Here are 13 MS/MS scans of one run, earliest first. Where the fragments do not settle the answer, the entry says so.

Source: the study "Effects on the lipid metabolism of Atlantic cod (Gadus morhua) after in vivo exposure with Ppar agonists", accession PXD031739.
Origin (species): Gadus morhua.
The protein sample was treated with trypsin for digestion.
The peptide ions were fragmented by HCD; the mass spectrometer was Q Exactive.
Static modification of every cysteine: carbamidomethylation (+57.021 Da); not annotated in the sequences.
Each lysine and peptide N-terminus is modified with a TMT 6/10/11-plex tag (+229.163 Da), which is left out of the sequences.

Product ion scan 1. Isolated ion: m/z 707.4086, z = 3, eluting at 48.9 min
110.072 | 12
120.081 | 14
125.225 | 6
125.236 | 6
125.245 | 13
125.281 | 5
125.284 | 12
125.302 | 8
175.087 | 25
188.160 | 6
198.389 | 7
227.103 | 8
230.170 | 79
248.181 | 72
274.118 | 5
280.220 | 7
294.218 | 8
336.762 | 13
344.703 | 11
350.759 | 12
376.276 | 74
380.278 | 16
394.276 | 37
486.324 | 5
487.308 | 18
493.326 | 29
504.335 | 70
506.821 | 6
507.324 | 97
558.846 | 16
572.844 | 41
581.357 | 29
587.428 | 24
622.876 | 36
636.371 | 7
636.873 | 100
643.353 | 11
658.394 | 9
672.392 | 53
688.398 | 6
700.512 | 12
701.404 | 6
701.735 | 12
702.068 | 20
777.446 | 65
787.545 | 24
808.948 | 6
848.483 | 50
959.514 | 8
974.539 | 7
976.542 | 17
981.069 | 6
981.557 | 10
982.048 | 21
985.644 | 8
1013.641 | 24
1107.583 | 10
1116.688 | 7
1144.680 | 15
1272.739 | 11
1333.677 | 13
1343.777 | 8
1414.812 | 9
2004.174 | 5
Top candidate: KLSPEMQAAW[+15.9949]QK, probability 99%
Annotated peaks:
227.103: int(PE)
230.170: intact tag
274.118: int(AW[+15.9949])
294.218: b1++
350.759: b2++
376.276: y1
394.276: b3++
486.324: y2-H2O
487.308: y2-NH3
504.335: y2
507.324: b5++
572.844: b6++
587.428: b1
636.873: b7++
672.392: b8++
688.398: y3-H2O
700.512: b2
701.404: p-H2O+++
701.735: p-NH3+++
702.068: p-NH3+++ iso1
777.446: y4
787.545: b3
808.948: b10++
848.483: y5
959.514: y6-NH3
976.542: y6
985.644: a5
1013.641: b5
1107.583: y7
1116.688: a6
1144.680: b6
1272.739: b7
1333.677: y9
1343.777: b8
1414.812: b9

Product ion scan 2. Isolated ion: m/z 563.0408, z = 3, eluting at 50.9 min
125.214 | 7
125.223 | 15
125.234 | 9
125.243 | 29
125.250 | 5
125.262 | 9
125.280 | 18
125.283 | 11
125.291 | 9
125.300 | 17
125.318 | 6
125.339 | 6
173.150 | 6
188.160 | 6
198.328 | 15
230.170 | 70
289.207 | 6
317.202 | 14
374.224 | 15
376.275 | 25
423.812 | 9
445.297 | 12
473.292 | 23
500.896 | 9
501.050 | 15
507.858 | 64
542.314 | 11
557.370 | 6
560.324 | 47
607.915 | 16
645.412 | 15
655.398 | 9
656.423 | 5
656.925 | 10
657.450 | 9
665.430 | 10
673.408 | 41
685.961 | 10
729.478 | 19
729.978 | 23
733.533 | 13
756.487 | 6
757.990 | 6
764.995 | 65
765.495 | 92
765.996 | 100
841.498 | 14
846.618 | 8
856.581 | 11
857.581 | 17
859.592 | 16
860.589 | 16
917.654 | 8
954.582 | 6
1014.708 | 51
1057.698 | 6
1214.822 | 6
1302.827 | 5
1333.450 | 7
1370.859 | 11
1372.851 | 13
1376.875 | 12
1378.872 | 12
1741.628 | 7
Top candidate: SGVSLPALKK, probability 99%
Annotated peaks:
230.170: intact tag
289.207: a1
317.202: b1
374.224: b2
376.275: y1
423.812: y3++
445.297: a3
473.292: b3
507.858: y5++
542.314: b4-H2O
557.370: p-NH3+++
560.324: b4
607.915: y7++
645.412: a5
655.398: b5-H2O
656.423: b9++
657.450: y8++
673.408: b5
685.961: y9++
733.533: y2
841.498: b7
846.618: y3
917.654: y4
954.582: b8
1014.708: y5
1214.822: y7

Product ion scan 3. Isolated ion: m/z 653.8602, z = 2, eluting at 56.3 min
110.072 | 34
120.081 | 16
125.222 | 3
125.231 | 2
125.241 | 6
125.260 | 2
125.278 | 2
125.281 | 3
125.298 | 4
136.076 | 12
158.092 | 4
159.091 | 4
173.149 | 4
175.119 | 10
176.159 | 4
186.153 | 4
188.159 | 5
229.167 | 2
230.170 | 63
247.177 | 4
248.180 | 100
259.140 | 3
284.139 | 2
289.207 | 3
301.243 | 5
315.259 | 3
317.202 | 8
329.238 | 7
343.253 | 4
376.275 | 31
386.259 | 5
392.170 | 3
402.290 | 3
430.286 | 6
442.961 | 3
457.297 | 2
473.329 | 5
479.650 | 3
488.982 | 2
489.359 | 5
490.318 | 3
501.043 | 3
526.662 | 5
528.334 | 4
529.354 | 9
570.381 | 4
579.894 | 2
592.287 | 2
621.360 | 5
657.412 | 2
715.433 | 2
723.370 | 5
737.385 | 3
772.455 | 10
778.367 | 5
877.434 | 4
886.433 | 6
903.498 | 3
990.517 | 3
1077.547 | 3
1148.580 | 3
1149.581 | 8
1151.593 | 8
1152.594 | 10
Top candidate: SLVWGMQTR, probability 60%; alternatively SIVWGMQTR, probability 40%
These differ only by I and L, which have the same mass.
Annotated peaks (first sequence):
158.092: y1-NH3
159.091: imm(W)
175.119: y1
230.170: intact tag
259.140: y2-NH3
289.207: a1
317.202: b1
402.290: a2
430.286: b2
529.354: b3
592.287: y5
715.433: b4
772.455: b5
778.367: y6
877.434: y7
903.498: b6
990.517: y8

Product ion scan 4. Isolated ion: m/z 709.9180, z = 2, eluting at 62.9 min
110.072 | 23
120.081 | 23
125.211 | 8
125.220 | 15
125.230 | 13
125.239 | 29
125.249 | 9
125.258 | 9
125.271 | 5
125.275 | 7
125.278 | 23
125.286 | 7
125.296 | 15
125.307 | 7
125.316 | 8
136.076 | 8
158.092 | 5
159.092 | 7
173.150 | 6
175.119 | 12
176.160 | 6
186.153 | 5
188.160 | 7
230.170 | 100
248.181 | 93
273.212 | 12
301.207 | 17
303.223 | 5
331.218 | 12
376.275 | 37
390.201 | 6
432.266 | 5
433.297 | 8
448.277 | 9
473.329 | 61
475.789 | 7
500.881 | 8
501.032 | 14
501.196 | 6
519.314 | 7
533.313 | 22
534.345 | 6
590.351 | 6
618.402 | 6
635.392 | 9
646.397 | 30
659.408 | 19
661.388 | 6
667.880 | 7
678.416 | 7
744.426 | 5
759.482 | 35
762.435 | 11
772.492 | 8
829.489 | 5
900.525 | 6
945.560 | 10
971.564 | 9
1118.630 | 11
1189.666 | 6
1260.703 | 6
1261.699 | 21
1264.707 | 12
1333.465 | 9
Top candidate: AFAAATIQAIGR, probability 99%
Annotated peaks:
120.081: imm(F)
158.092: y1-NH3
175.119: y1
230.170: intact tag
273.212: a1
301.207: b1
448.277: b2
519.314: b3
590.351: b4
661.388: b5
744.426: b6-H2O
762.435: b6
829.489: y8
900.525: y9
971.564: y10
1118.630: y11
Probable co-eluting peptide: TTTIIWPK (2+, m/z 709.44): y1 376.275, b2 432.266, y2 473.329, b3 533.313, b4 646.397, y3 659.408, b5 759.482, y4 772.492, b6 945.560

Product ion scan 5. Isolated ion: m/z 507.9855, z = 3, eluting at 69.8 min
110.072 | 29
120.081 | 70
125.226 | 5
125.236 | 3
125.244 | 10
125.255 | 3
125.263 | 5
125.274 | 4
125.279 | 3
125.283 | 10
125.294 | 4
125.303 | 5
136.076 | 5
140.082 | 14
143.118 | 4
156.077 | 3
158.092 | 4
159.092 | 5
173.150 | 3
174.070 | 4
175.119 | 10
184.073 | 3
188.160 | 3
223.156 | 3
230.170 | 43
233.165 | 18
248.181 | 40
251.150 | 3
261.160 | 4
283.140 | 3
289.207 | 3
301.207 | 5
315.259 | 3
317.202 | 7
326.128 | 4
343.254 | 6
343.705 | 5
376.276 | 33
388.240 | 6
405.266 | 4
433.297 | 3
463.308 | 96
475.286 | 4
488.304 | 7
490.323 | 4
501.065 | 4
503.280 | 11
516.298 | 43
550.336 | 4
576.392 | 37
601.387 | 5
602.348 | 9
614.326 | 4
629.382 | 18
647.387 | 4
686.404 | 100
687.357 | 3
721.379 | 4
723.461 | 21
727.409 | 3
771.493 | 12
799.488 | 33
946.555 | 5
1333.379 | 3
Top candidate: ASQLGIFISK, probability 99%
Annotated peaks:
120.081: imm(F)
223.156: y2-H2O++
230.170: intact tag
233.165: int(IF-CO)
261.160: int(IF)
301.207: b1
376.276: y1
388.240: b2
463.308: y2
488.304: a3
516.298: b3
576.392: y3
601.387: a4
629.382: b4
686.404: b5
723.461: y4
771.493: a6
799.488: b6
946.555: b7

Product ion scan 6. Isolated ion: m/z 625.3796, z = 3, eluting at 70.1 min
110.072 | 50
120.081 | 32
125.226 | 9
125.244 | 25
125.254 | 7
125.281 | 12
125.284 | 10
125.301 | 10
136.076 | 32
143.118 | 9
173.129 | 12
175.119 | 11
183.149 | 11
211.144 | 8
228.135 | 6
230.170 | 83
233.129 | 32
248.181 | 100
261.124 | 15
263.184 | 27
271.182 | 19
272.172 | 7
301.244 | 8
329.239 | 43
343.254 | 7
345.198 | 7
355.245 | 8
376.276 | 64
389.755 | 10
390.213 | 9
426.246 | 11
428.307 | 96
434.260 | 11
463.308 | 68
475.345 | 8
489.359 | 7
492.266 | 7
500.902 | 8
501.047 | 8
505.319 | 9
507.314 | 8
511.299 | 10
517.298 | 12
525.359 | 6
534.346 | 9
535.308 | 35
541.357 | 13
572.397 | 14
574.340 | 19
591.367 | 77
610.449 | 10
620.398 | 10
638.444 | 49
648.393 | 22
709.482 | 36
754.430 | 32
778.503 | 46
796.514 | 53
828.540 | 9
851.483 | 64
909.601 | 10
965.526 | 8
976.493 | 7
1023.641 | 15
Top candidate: VVPIASLNPYQSK, probability 99%
Annotated peaks:
136.076: imm(Y)
183.149: int(PI-CO)
211.144: int(PI)
228.135: int(LN)
230.170: intact tag
233.129: int(PY-CO)
261.124: int(PY)
301.244: a1
329.239: b1
376.276: y1
426.246: y5++
428.307: b2
463.308: y2
525.359: b3
574.340: y3-NH3
591.367: y3
610.449: a4
638.444: b4
709.482: b5
754.430: y4
778.503: b6-H2O
796.514: b6
851.483: y5
909.601: b7
965.526: y6
1023.641: b8

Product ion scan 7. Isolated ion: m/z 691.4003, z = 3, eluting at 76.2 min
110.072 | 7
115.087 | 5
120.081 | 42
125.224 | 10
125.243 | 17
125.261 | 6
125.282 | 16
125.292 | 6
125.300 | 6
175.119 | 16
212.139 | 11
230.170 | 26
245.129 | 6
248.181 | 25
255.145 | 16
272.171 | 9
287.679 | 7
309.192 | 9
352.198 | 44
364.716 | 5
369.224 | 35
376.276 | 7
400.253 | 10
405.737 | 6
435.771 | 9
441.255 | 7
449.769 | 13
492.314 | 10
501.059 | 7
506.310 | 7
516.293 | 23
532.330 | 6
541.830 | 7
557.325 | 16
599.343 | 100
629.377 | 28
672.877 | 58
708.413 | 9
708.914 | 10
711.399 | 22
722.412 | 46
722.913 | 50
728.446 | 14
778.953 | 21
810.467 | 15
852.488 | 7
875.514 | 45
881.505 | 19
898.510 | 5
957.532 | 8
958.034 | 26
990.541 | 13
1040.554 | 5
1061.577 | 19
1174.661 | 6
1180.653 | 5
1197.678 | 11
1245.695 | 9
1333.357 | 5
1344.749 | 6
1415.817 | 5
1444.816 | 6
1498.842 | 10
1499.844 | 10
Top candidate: STRPGVAIADFVIFPPR, probability 99%
Annotated peaks:
120.081: imm(F)
175.119: y1
230.170: intact tag
245.129: int(FP)
255.145: y2-NH3
272.171: y2
287.679: b3++
352.198: y3-NH3
364.716: b5++
369.224: y3
405.737: b6-NH3++
441.255: b7-NH3++
449.769: b7++
506.310: b8++
516.293: y4
541.830: b9++
557.325: b3-NH3
599.343: b10++
629.377: y5
672.877: b11++
711.399: b5-NH3
722.412: b12++
722.913: b12++ iso1
728.446: y6
778.953: b13++
810.467: b6-NH3
852.488: b14++
875.514: y7
881.505: b7-NH3
990.541: y8
1061.577: y9
1174.661: y10
1180.653: b10-NH3
1197.678: b10
1245.695: y11
1344.749: b11
1498.842: y14
1499.844: y14 iso1

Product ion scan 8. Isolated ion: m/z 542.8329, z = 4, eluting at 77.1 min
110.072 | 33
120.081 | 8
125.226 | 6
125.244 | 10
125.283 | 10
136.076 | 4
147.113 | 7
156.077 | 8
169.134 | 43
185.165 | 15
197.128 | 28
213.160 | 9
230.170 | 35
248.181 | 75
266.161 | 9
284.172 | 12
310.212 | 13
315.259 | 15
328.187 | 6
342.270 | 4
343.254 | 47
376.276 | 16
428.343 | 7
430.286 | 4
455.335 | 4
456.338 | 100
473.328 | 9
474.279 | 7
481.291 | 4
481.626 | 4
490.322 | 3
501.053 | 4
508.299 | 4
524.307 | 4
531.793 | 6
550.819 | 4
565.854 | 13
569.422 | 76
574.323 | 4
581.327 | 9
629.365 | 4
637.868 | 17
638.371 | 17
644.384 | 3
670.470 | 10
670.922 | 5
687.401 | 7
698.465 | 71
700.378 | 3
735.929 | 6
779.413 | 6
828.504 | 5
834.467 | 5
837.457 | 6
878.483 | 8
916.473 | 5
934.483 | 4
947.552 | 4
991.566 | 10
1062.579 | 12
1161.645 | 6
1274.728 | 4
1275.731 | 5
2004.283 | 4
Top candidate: ILLEPVLVDISAYHK, probability 99%
Annotated peaks:
110.072: imm(H)
136.076: imm(Y)
169.134: int(PV-CO)
185.165: int(VL-CO)
197.128: int(PV)
213.160: int(VL)
230.170: intact tag
310.212: int(PVL)
315.259: a1
328.187: int(LVD)
343.254: b1
376.276: y1
428.343: a2
456.338: b2
474.279: y6++
524.307: int(PVLVD)
531.793: y7++
569.422: b3
581.327: y8++
637.868: y9++
638.371: y9++ iso1
670.470: a4
687.401: y10++
698.465: b4
735.929: y11++
834.467: y5
947.552: y6
1062.579: y7
1161.645: y8
1274.728: y9
1275.731: y9 iso1

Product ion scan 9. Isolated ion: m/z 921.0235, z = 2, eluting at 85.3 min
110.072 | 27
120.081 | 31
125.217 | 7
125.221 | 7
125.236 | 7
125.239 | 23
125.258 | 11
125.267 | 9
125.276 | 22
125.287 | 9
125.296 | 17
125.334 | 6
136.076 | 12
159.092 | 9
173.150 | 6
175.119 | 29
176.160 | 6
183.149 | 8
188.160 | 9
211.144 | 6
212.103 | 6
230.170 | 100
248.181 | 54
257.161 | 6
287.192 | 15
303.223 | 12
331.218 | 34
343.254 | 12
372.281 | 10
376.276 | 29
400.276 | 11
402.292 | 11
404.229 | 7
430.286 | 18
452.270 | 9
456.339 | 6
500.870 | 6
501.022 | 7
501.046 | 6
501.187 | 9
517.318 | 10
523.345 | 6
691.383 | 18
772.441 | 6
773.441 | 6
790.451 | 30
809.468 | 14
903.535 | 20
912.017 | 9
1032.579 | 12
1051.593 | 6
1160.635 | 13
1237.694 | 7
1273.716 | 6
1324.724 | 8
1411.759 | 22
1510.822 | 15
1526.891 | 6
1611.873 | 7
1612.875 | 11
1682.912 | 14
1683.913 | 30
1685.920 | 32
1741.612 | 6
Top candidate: TVSSSVIEQLFFVR, probability 99%
Annotated peaks:
120.081: imm(F)
175.119: y1
230.170: intact tag
257.161: y2-NH3
303.223: a1
331.218: b1
402.292: a2
404.229: y3-NH3
430.286: b2
517.318: b3
691.383: b5
772.441: b6-H2O
773.441: b6-H2O iso1
790.451: b6
809.468: y6
903.535: b7
912.017: p-H2O++
1032.579: b8
1051.593: y8
1160.635: b9
1237.694: y10
1273.716: b10
1324.724: y11
1411.759: y12
1510.822: y13

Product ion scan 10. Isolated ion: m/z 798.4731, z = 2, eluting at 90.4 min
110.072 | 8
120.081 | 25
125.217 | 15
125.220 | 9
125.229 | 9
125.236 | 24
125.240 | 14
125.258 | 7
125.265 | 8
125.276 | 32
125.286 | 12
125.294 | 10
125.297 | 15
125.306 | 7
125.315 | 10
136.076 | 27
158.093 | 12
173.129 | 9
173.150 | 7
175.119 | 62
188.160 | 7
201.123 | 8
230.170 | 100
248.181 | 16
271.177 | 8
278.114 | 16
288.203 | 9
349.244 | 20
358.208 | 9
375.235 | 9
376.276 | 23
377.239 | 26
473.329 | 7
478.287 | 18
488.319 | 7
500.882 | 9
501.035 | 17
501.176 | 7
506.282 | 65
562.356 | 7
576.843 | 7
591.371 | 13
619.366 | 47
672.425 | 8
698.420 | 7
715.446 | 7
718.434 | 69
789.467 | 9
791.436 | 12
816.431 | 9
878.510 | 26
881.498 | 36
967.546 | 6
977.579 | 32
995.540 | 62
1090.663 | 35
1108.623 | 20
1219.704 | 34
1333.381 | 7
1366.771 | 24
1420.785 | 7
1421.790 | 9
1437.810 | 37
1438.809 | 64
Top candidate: FEIVYNLLSLR, probability 99%
Annotated peaks:
120.081: imm(F)
136.076: imm(Y)
158.093: y1-NH3
173.129: int(LS-CO)
175.119: y1
201.123: int(LS)
230.170: intact tag
271.177: y2-NH3
278.114: int(YN)
288.203: y2
349.244: a1
358.208: y3-NH3
375.235: y3
377.239: b1
478.287: a2
488.319: y4
506.282: b2
591.371: a3
619.366: b3
698.420: y6-NH3
715.446: y6
718.434: b4
789.467: p-H2O++
878.510: y7
881.498: b5
967.546: a6
977.579: y8
995.540: b6
1090.663: y9
1108.623: b7
1219.704: y10

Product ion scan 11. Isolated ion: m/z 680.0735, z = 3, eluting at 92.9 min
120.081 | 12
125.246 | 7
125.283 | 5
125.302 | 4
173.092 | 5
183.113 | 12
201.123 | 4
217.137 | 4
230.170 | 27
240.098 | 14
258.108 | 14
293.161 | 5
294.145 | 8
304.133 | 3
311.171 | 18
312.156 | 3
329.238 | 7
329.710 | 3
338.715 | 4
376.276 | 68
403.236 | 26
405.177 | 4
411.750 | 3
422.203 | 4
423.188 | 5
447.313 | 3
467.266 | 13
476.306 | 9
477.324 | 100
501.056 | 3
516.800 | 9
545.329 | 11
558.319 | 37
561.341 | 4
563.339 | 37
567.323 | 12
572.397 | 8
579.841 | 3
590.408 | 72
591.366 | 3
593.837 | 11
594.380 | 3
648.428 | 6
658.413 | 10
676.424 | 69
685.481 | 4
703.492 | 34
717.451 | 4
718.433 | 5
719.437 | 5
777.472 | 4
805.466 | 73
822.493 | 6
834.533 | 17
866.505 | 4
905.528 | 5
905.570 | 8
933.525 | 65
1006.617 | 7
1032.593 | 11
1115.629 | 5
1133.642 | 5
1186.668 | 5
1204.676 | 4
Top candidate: VFSIEQVTAMLLTK, probability 99%
Annotated peaks:
120.081: imm(F)
173.092: int(TA)
183.113: int(SI-H2O)
201.123: int(SI)
230.170: intact tag
240.098: int(EQ-H2O)
258.108: int(EQ)
304.133: int(TAM)
329.238: b1
376.276: y1
476.306: b2
477.324: y2
545.329: b3-H2O
563.339: b3
572.397: y3-H2O
590.408: y3
648.428: a4
658.413: b4-H2O
676.424: b4
685.481: y4-H2O
703.492: y4
777.472: a5
805.466: b5
834.533: y5
905.528: a6
905.570: y6
933.525: b6
1006.617: y7
1032.593: b7
1115.629: b8-H2O
1133.642: b8
1186.668: b9-H2O
1204.676: b9

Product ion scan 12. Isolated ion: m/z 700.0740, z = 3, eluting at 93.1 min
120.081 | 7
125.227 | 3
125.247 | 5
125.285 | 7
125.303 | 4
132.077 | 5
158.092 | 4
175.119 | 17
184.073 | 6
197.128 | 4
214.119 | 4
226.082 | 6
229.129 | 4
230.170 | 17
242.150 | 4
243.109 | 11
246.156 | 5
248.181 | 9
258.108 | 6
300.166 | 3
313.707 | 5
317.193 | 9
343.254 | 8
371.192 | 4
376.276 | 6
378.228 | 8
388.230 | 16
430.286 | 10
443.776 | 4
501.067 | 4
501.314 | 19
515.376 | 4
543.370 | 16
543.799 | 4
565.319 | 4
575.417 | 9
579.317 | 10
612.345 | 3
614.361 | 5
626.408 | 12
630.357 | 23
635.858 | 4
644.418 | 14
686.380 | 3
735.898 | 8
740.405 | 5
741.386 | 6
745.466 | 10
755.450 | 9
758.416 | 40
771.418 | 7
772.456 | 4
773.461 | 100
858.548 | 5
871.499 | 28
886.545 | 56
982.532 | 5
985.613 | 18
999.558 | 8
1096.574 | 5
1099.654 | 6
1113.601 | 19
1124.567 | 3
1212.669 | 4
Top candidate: LSITELVNQLQEIAAAR, probability 99%
Annotated peaks:
158.092: y1-NH3
175.119: y1
214.119: int(VN)
229.129: y2-NH3
230.170: intact tag
242.150: int(QL)
243.109: int(NQ)
246.156: y2
258.108: int(QE)
300.166: y3-NH3
317.193: y3
343.254: b1
371.192: int(LQE)
388.230: y4
430.286: b2
501.314: y5
515.376: a3
543.370: b3
612.345: y6-H2O
626.408: b4-H2O
630.357: y6
644.418: b4
740.405: y7-H2O
741.386: y7-NH3
745.466: a5
755.450: b5-H2O
758.416: y7
773.461: b5
858.548: a6
871.499: y8
886.545: b6
982.532: y9-NH3
985.613: b7
999.558: y9
1096.574: y10-NH3
1099.654: b8
1113.601: y10
1212.669: y11

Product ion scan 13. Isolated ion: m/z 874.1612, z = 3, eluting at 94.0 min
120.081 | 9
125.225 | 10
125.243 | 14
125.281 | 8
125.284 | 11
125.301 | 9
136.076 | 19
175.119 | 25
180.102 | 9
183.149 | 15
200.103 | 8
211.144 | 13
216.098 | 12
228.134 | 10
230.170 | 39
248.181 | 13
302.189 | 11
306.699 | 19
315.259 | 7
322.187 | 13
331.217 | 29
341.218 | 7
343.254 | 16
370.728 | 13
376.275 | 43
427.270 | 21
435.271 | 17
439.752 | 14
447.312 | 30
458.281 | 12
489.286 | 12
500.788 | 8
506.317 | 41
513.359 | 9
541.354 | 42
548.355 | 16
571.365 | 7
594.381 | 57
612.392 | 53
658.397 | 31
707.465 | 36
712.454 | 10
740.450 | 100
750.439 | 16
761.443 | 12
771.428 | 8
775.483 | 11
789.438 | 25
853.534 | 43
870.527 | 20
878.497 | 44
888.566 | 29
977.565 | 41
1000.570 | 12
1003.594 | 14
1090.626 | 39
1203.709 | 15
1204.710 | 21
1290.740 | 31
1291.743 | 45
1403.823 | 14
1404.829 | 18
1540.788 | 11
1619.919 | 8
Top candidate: LYPFQVIYDDGPLYIFAK, probability 90%
Annotated peaks:
120.081: imm(F)
136.076: imm(Y)
230.170: intact tag
315.259: a1
341.218: int(QVI)
343.254: b1
376.275: y1
447.312: y2
506.317: b2
594.381: y3
707.465: y4
750.439: b4
870.527: y5
878.497: b5
977.565: b6
1540.788: b11